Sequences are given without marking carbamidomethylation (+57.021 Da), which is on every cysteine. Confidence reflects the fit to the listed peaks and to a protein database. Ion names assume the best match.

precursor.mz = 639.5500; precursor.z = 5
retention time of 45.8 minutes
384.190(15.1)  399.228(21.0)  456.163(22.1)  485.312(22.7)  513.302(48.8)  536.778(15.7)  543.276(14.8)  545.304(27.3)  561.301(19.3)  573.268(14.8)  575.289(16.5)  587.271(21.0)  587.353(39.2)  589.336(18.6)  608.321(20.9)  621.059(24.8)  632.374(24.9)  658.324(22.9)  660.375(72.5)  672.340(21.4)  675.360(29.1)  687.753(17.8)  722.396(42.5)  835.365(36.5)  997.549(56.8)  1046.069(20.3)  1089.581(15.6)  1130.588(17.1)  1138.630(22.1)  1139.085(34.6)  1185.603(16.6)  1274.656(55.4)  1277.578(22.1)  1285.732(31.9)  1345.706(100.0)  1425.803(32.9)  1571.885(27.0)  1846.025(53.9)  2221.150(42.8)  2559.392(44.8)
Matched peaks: y6 722.396; y10 1274.656; y11 +A 1345.706; y13 +LL 1571.885; y20++ 1139.085; b5 513.302; b6 +F 660.375; b13++ 675.360; y20-NH3++ 1130.588; b11-NH3++ 536.778; b12-NH3 1185.603; a5 485.312; a6 632.374
Proposed peptide: KVDAVFVGTGDLFAAMLLAWTHKHPNNLK
Match probability: 90%
Modifications: none
Molecular formula: C148H229N39O38S
Calculated mass: 3192.6906 Da
Error: +7.2 ppm
Bonds covered: 8 of 28
Source protein: Pyridoxal kinase (PDXK, O00764)
Organism: Homo sapiens
Order not fixed by the main ion series: K1-V5, V7-T9, G10-F13, A14-M16, W20-K23, H24-K29

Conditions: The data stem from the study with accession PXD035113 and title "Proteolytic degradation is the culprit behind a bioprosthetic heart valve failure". The sample was sourced from Homo sapiens. Digestion: trypsin. Instrument used: maXis.